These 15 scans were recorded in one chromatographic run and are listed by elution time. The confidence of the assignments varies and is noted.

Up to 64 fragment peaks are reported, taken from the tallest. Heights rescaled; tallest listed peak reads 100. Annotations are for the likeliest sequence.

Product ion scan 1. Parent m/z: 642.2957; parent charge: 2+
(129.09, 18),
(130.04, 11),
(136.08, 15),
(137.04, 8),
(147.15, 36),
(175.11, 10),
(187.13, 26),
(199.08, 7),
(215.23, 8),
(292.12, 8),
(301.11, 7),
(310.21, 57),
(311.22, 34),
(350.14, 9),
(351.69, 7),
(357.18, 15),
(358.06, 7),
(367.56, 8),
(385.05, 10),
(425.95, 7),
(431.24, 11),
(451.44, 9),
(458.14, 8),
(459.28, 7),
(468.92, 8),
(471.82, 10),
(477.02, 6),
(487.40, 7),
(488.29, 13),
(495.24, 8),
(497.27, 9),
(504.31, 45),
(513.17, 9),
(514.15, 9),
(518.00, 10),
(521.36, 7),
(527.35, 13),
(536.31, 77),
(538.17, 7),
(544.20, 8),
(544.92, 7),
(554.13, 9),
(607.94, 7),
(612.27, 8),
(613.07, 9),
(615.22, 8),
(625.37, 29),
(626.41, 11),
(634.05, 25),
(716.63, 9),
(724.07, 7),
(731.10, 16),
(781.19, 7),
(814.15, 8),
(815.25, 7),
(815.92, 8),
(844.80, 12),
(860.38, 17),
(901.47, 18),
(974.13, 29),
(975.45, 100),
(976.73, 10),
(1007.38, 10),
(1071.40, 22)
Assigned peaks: 147.15 y1 +K; 310.21 y2 +Y; 554.13 y4 +ED; 544.20 b5; 129.09 y1-H2O; 292.12 y2-H2O; 536.31 y4-H2O; 527.35 b5-NH3; 136.08 Y immonium
Top candidate: SREGNSVEDYK
Confidence: probable, 90%
Molecular formula: C52H82N16O22; Theoretical neutral mass: 1282.5790 Da; Protein match: SLIT and NTRK-like protein 5 (SLITRK5, O94991); Location: 767-777

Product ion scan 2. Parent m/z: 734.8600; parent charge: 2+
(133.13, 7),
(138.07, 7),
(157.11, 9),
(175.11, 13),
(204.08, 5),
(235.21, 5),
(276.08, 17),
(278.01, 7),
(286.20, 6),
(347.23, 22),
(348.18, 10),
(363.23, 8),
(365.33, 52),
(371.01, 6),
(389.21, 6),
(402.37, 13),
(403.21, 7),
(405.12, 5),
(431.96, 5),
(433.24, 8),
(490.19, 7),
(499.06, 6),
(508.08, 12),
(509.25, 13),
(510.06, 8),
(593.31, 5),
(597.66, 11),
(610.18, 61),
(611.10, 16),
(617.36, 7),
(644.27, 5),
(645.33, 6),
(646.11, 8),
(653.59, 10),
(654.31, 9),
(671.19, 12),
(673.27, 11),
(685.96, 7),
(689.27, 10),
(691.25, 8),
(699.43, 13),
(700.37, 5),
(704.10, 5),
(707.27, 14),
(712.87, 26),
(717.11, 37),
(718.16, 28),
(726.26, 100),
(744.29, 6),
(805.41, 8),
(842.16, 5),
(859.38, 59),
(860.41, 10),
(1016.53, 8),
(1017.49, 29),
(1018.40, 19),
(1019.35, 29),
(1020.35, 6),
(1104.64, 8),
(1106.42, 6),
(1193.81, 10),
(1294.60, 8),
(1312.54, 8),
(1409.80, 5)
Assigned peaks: 175.11 y1 +R; 610.18 y5; 363.23 y6 2+ +D; 1312.54 y12; 673.27 b6; 744.29 b7 +A; 859.38 b8 +D; 157.11 y1-H2O; 286.20 y2-NH3; 593.31 y5-NH3; 707.27 y6-H2O; 1106.42 y10-H2O; 645.33 a6; 611.10 y5 isotope; 860.41 b8 isotope
Top candidate: RSTTQVADSGYQR
Confidence: probable, 90%
Molecular formula: C59H97N21O23; Theoretical neutral mass: 1467.7066 Da; Protein match: Exocyst complex component 4 (EXOC4, Q96A65); Location: 313-325

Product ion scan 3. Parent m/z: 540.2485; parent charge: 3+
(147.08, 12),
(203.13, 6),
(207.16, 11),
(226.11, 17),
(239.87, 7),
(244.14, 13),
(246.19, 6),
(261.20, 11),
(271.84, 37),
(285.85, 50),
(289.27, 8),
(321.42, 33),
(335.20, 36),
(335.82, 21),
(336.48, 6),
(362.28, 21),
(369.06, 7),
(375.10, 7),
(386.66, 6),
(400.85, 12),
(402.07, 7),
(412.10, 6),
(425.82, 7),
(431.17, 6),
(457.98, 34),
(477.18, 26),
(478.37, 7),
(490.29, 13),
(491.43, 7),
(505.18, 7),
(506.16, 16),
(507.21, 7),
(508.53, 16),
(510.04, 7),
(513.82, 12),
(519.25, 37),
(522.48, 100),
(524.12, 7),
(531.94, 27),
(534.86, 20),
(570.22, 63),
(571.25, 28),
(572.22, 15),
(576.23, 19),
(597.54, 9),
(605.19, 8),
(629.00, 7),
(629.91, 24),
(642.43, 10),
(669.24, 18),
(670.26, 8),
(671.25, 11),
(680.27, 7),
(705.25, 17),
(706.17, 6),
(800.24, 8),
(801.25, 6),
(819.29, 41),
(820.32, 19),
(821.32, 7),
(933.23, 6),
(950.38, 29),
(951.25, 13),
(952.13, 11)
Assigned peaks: 147.08 y1 +K; 261.20 y2 +N; 362.28 y3 +T; 477.18 y4 +D; 576.23 y5 +V; 705.25 y6 +E; 819.29 y7 +N; 950.38 y8 +M; 570.22 b4; 285.85 b4 2+; 669.24 b5 +V; 335.20 b5 2+; 800.24 b6 +M; 400.85 b6 2+; 457.98 b7 2+ +N; 522.48 b8 2+ +E; 680.27 b11 2+ +VDT; 671.25 b11-NH3 2+ or b11-H2O 2+; 478.37 y4 isotope; 571.25 b4 isotope; 670.26 b5 isotope; 706.17 y6 isotope; 820.32 y7 isotope; 951.25 y8 isotope
Top candidate: M[Oxidation]REHVMNEVDTNK
Confidence: secure, 99%
Molecular formula: C64H107N21O24S2; Theoretical neutral mass: 1617.7239 Da; Protein match: Nucleobindin-2 (NUCB2, P80303); Location: 297-309

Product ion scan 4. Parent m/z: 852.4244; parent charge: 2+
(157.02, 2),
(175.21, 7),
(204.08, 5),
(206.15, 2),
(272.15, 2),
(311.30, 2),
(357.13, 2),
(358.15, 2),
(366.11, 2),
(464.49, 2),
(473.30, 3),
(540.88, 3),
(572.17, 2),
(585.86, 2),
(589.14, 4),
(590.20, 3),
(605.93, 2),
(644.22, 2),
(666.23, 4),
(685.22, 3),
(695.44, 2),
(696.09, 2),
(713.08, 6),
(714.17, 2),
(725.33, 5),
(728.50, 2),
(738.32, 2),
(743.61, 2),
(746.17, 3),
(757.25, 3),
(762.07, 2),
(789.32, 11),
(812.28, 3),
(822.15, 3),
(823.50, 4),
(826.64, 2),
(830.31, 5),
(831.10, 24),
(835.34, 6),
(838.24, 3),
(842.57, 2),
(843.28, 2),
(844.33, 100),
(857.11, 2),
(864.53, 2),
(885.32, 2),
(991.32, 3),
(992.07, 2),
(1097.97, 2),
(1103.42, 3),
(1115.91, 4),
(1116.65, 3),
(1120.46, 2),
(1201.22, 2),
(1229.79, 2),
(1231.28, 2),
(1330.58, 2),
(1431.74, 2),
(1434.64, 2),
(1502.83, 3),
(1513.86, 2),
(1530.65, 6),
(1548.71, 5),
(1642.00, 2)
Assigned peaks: 175.21 y1 +R; 589.14 y5; 991.32 y9; 713.08 b6; 885.32 b8 +TA; 1330.58 b12; 1530.65 y14-NH3; 685.22 a6; 843.28 precursor-H2O 2+; 844.33 precursor-NH3 2+; 714.17 b6 isotope
Top candidate: RNNSLQTATENTQAR
Confidence: probable, 90%
Molecular formula: C66H114N26O27; Theoretical neutral mass: 1702.8347 Da; Protein match: FK506-binding protein 15 (FKBP15, Q5T1M5); Location: 616-630

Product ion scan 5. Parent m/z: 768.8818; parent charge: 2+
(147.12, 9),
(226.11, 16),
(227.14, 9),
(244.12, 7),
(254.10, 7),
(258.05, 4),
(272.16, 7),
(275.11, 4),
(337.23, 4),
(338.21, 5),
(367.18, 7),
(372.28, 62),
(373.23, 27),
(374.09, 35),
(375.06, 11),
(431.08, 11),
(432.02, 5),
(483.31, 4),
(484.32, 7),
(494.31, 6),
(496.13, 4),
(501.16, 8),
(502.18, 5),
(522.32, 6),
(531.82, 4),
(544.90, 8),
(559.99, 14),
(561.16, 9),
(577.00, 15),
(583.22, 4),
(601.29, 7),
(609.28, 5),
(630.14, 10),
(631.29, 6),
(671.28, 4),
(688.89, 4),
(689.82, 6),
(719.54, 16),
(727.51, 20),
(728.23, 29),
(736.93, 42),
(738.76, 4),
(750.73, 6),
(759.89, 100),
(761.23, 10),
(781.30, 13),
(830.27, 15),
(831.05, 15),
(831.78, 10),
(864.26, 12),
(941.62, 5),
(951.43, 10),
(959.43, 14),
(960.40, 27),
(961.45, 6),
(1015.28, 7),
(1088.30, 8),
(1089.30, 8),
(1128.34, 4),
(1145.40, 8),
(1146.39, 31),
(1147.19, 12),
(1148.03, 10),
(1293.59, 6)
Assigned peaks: 583.22 y5; 781.30 y7 +PT; 1015.28 y9 +SM[Oxidation]; 577.00 y10 2+ +H; 689.82 y12 2+ +LL; 522.32 b5; 609.28 b6 +S; 367.18 b4-H2O; 244.12 a3; 494.31 a5; 759.89 precursor-H2O 2+
Top candidate: ASLLHSM[Oxidation]PTHSSPR
Confidence: secure, 99%
Molecular formula: C64H105N21O21S; Theoretical neutral mass: 1535.7515 Da; Protein match: CLIP-associating protein 2 (CLASP2, O75122); Location: 1002-1015

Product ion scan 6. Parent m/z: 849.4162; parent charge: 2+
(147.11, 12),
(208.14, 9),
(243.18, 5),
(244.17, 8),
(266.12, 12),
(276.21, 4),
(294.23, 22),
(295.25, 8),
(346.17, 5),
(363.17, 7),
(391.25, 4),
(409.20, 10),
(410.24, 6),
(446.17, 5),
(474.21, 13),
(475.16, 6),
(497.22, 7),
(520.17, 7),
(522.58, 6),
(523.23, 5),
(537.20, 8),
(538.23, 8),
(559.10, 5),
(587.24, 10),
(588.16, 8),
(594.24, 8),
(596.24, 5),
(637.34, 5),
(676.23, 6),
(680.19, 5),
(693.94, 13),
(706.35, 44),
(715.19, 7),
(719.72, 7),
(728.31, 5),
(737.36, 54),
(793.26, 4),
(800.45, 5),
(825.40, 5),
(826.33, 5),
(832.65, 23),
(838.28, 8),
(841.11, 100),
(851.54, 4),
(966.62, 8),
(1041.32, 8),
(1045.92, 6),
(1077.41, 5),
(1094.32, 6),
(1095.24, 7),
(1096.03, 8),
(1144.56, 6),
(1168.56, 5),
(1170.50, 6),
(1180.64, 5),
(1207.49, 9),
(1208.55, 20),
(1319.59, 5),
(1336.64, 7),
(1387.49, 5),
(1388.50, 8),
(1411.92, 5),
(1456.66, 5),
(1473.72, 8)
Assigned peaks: 147.11 y1 +K; 294.23 y2 +F; 409.20 y3 +D; 537.20 y4 +Q; 966.62 y8; 1207.49 y10 +IQ; 737.36 y12 2+ +HQ; 363.17 b3 +QPH; 276.21 y2-H2O; 391.25 y3-H2O; 520.17 y4-NH3; 706.35 y6-NH3; 1077.41 y9-NH3; 208.14 b2-H2O; 346.17 b3-NH3; 474.21 b4-NH3; 587.24 b5-NH3; 1144.56 b10-NH3; 1387.49 b12-NH3; 693.94 b12-H2O 2+
Top candidate: QPHQIQENSVQDFK
Confidence: secure, 99%
Molecular formula: C73H112N22O25; Theoretical neutral mass: 1696.8169 Da; Protein match: Ubiquitin carboxyl-terminal hydrolase 33 (USP33, Q8TEY7); Location: 138-151

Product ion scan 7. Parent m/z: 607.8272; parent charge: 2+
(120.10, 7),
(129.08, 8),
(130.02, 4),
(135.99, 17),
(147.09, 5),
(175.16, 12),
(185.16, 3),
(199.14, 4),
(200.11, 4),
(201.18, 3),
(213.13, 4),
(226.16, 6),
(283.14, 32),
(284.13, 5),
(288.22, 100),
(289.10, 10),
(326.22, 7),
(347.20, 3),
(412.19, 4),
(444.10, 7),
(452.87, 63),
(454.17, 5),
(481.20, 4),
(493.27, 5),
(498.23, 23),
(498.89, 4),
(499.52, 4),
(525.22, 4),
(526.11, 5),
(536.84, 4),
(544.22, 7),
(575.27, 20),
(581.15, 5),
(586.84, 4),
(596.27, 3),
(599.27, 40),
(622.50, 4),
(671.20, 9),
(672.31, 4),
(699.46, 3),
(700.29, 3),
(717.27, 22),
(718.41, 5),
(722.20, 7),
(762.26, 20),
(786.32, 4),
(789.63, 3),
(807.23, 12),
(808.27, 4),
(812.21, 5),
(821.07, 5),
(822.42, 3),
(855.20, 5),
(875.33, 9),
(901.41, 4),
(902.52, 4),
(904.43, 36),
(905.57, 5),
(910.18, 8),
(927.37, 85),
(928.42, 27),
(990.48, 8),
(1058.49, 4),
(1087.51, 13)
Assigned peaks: 175.16 y1 +R; 288.22 y2 +L; 717.27 y6; 1058.49 y9 +LLD; 498.23 b4; 927.37 b8; 481.20 b4-NH3; 129.08 a1; 718.41 y6 isotope
Top candidate: RLLDQGEDLR
Confidence: secure, 98%
Molecular formula: C50H87N17O18; Theoretical neutral mass: 1213.6415 Da; Protein match: Cingulin (CGN, Q9P2M7); Location: 429-438

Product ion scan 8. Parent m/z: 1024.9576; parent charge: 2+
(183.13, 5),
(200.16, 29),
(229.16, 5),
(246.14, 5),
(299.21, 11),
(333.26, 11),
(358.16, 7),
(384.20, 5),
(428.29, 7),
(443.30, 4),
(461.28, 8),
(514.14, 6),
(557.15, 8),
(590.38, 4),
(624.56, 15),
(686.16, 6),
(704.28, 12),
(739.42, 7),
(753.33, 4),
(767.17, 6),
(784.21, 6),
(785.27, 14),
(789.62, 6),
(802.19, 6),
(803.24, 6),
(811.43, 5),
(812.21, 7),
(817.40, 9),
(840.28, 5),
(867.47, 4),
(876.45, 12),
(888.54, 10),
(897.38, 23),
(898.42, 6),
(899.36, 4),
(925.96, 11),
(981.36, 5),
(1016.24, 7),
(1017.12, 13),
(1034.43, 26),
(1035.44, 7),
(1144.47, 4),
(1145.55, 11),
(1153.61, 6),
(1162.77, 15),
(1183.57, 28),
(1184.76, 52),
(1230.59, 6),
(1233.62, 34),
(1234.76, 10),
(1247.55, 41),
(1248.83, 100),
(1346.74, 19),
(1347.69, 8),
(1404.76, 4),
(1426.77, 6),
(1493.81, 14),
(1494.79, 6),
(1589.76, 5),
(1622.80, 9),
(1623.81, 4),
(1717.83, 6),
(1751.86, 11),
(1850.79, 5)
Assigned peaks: 1247.55 y11; 624.56 y11 2+; 1346.74 y12 +V; 802.19 b8; 1230.59 y11-NH3; 384.20 b4-H2O; 514.14 b5-NH3; 686.16 b7-NH3; 784.21 b8-H2O; 785.27 b8-NH3; 1347.69 y12 isotope
Top candidate: GNTEEDGVPSTSPM[Oxidation]EVLDR
Confidence: uncertain, 60%

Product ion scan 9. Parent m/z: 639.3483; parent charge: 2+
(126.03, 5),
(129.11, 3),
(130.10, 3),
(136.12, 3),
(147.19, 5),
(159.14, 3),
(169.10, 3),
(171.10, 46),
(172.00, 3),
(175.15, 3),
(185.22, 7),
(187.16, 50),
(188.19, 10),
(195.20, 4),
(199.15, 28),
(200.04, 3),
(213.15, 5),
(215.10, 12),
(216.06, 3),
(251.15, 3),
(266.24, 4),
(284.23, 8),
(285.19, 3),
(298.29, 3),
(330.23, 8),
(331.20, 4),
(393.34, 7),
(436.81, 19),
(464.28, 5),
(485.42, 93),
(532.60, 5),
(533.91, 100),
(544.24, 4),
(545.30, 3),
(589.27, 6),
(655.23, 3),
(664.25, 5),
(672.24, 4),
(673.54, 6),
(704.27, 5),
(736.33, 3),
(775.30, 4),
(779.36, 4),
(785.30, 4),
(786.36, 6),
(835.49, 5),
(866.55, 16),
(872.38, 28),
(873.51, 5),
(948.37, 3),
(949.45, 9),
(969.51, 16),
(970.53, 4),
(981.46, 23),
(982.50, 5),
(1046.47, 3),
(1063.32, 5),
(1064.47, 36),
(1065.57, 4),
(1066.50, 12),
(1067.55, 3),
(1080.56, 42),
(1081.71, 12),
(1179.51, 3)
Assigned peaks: 147.19 y1 +K; 284.23 y2 +H; 544.24 y4 +FL; 393.34 y6 2+ +IQ; 215.10 b2 +TI; 330.23 b3 +D; 129.11 y1-H2O; 130.10 y1-NH3; 266.24 y2-H2O; 1046.47 y8-NH3; 187.16 a2; 136.12 Y immonium
Top candidate: TIDYIQFLHK
Confidence: probable, 90%
Molecular formula: C61H92N14O16; Theoretical neutral mass: 1276.6816 Da; Protein match: Max-like protein X (MLX, Q9UH92); Location: 180-189

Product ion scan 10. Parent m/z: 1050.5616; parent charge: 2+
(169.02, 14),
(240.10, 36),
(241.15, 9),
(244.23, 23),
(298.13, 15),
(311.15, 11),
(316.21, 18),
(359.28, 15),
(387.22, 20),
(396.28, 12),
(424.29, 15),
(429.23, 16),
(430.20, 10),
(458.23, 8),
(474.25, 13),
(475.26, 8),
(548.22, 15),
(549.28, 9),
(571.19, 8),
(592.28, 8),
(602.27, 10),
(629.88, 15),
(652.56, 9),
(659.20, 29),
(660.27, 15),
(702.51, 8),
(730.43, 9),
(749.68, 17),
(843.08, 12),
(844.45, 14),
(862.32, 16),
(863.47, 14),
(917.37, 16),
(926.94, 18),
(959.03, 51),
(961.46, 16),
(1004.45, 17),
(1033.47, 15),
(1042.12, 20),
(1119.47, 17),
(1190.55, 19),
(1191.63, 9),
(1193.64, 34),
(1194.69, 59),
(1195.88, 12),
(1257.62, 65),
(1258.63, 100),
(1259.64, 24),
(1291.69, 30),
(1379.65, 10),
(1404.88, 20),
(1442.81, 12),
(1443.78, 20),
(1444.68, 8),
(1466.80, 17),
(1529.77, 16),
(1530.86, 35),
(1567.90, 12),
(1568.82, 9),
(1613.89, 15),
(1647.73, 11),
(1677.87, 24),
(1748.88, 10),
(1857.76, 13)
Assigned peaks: 602.27 y6; 862.32 y8 +IM[Oxidation]; 961.46 y9 +V; 1257.62 y12 +PQA; 1442.81 y14 +GQ; 1529.77 y15 +S; 424.29 b5; 571.19 b6 +F; 844.45 y8-H2O; 396.28 a5 or y4-H2O
Top candidate: IAPAAFSGQPQAVIM[Oxidation]TSGPLK
Confidence: probable, 90%
Molecular formula: C94H154N24O28S; Theoretical neutral mass: 2099.1085 Da; Protein match: MLX-interacting protein (MLXIP, Q9HAP2); Location: 575-595

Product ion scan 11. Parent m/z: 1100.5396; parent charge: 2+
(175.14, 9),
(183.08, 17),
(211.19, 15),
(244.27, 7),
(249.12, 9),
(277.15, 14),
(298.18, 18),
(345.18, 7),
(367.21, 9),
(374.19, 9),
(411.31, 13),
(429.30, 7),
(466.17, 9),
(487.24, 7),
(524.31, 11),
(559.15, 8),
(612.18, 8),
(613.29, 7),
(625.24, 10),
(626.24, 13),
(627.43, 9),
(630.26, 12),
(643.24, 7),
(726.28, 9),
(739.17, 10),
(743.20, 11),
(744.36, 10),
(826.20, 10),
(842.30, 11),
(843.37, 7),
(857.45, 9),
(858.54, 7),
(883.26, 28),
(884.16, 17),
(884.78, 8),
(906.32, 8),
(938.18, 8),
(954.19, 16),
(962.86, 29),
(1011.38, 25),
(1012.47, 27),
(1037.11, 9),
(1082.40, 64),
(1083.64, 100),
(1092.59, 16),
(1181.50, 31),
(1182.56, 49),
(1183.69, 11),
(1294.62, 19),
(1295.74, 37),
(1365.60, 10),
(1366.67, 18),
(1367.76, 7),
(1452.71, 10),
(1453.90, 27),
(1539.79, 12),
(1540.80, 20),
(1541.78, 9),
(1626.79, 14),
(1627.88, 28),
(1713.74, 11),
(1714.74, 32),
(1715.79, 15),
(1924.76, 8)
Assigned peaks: 175.14 y1 +R; 466.17 y4 +SGF; 626.24 y5 +C[Carbamidomethyl]; 739.17 y6 +L; 826.20 y7 +S; 883.26 y8 +G; 1011.38 y9 +Q; 1082.40 y10 +A; 1181.50 y11 +V; 1294.62 y12 +L; 1365.60 y13 +A; 1452.71 y14 +S; 1539.79 y15 +S; 1626.79 y16 +S; 1713.74 y17 +S; 857.45 y17 2+; 277.15 b2 +FE; 374.19 b3 +P; 487.24 b4 +L; 906.32 b9; 643.24 b6-H2O; 249.12 a2; 884.16 y8 isotope
Top candidate: FEPLSSSSALVAQGSLC[Carbamidomethyl]SGFR
Confidence: secure, 99%
Molecular formula: C95H150N26O32S; Theoretical neutral mass: 2199.0630 Da; Protein match: CWF19-like protein 2 (CWF19L2, Q2TBE0); Location: 386-406

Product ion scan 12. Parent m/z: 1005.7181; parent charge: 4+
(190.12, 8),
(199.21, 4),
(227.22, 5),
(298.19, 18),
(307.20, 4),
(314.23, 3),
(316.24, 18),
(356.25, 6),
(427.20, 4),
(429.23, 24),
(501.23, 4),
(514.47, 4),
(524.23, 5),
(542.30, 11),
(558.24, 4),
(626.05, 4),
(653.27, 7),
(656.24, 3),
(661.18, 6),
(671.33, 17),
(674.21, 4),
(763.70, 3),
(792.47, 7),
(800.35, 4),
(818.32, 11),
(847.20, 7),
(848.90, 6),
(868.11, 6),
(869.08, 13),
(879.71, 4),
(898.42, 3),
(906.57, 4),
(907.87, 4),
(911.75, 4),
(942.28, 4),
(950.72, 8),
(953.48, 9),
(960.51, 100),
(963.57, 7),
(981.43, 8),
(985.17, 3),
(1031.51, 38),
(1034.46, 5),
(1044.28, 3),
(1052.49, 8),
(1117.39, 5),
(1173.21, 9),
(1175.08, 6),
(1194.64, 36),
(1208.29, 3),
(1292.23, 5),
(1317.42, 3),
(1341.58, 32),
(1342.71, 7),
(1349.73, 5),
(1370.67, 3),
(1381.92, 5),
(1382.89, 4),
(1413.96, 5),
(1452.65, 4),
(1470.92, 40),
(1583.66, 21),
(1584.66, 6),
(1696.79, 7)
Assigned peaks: 674.21 y5; 818.32 y20 3+; 227.22 b2 +IL; 298.19 b3 +A; 427.20 b4 +E; 1052.49 b10; 1696.79 b16; 848.90 b16 2+; 1034.46 b10-H2O; 199.21 a2; 1341.58 b25 2+ or y23 2+
Top candidate: ILAETQPELGTWGDGKGEDELSPEEIQM[Oxidation]FEQENQR
Confidence: probable, 90%
Molecular formula: C171H263N45O65S; Theoretical neutral mass: 4018.8378 Da; Protein match: Syntaxin-18 (STX18, Q9P2W9); Location: 207-241

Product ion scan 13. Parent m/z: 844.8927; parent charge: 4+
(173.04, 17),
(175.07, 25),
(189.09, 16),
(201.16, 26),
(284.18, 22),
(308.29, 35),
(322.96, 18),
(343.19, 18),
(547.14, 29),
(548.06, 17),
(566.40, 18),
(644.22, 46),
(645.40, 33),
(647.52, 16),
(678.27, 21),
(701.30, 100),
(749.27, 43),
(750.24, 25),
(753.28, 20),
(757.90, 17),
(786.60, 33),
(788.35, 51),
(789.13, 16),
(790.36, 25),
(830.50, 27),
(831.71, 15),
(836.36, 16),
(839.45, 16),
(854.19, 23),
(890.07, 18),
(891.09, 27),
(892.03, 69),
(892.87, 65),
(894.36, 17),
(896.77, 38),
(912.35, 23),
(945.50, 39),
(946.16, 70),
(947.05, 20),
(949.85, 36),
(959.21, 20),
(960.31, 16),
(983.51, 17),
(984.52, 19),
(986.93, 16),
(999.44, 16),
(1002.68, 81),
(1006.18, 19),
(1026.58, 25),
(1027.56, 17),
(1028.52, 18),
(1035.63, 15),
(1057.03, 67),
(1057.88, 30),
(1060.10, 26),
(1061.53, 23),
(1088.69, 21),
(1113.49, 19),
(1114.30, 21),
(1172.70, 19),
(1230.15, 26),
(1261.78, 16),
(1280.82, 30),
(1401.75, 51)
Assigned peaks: 547.14 y4; 644.22 y5 +P; 322.96 y5 2+; 830.50 y6 +W; 945.50 y7 +D; 896.77 y23 3+; 1088.69 y29 3+; 201.16 b2 +LS; 284.18 b3-H2O; 173.04 a2; 790.36 a8; 959.21 y17 2+ or b18 2+
Top candidate: LSTAGLFQTDC[Carbamidomethyl]EHADSLAQAAEDDWPPFRK
Confidence: probable, 90%
Molecular formula: C147H218N40O50S; Theoretical neutral mass: 3375.5466 Da; Protein match: Lethal(2) giant larvae protein homolog 1 (LLGL1, Q15334); Location: 473-502

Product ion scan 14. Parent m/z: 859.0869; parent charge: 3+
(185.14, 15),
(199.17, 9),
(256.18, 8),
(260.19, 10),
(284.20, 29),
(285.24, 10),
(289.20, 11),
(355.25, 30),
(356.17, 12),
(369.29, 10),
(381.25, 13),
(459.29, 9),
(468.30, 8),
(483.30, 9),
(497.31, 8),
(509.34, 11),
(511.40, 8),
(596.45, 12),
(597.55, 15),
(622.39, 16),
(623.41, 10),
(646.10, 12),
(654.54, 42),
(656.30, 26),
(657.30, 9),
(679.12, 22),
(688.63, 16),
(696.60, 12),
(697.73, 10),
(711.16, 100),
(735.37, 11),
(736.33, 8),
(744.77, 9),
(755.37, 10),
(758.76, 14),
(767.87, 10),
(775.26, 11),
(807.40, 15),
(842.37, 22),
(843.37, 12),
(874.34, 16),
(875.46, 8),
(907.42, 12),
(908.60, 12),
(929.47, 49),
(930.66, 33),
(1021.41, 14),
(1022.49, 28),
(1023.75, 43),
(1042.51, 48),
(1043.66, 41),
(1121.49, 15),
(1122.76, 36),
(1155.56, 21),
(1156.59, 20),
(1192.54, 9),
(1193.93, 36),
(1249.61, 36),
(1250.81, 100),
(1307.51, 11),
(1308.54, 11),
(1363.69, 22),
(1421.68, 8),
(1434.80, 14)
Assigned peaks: 381.25 y3 +FSK; 509.34 y4 +Q; 656.30 y5 +F; 755.37 y6 +V; 842.37 y7 +S; 929.47 y8 +S; 1042.51 y9 +L; 1155.56 y10 +L; 775.26 b6; 874.34 b7 +V; 1021.41 b8 +M[Oxidation]; 511.40 b8 2+; 1307.51 b11 +GDN; 654.54 b11 2+; 711.16 b12 2+ +L; 260.19 a2; 657.30 y5 isotope; 843.37 y7 isotope; 875.46 b7 isotope; 930.66 y8 isotope; 1308.54 b11 isotope
Top candidate: TWSRDEVM[Oxidation]GDNLLLSSVFQFSK
Confidence: secure, 99%
Molecular formula: C114H175N29O37S; Theoretical neutral mass: 2574.2424 Da

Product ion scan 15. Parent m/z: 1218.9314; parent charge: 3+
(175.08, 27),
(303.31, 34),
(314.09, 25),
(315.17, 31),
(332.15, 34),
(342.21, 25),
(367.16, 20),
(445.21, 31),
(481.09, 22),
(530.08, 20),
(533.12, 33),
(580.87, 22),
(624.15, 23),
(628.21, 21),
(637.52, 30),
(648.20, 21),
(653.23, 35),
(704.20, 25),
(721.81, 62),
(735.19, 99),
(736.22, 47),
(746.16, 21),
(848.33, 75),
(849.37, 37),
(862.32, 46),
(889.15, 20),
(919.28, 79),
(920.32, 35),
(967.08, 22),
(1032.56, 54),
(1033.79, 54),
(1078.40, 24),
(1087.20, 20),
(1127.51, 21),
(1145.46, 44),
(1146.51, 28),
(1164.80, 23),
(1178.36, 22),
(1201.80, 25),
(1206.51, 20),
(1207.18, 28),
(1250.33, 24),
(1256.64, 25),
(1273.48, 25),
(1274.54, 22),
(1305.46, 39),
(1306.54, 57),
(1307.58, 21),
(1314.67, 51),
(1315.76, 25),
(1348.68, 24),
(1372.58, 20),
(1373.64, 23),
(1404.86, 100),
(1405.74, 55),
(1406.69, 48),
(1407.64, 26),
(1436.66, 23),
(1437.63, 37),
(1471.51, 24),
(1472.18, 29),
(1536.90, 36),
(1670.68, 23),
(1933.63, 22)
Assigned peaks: 175.08 y1 +R; 303.31 y2 +Q; 533.12 y4 +TE; 648.20 y5 +D; 735.19 y6 +S; 848.33 y7 +L; 919.28 y8 +A; 1032.56 y9 +L; 1436.66 y13; 1348.68 y25 2+; 862.32 b9; 1273.48 b14; 637.52 b14 2+; 367.16 b4 or b8 2+; 1127.51 y10-H2O or b12-H2O; 1145.46 y10 or b12; 736.22 y6 isotope; 849.37 y7 isotope; 920.32 y8 isotope; 1274.54 b14 isotope
Top candidate: SAAHPGLVEPADGAMPSFLLEQGSM[Oxidation]ILALSDTEQR
Confidence: probable, 90%
Molecular formula: C157H252N42O54S2; Theoretical neutral mass: 3653.7705 Da; Protein match: Mitochondrial potassium channel (CCDC51, Q96ER9); Location: 343-377

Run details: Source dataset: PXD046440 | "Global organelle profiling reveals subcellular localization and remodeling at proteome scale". Organisms in this study: Homo sapiens and Human coronavirus OC43. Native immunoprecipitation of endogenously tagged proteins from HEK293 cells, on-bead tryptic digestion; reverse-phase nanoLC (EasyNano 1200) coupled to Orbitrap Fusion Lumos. The sample: strain: HEK293; material: cells. The protease used was trypsin. Spectra from Orbitrap Fusion Lumos, fragmentation method HCD. Fragment masses are of low resolution, good to about 0.5 m/z.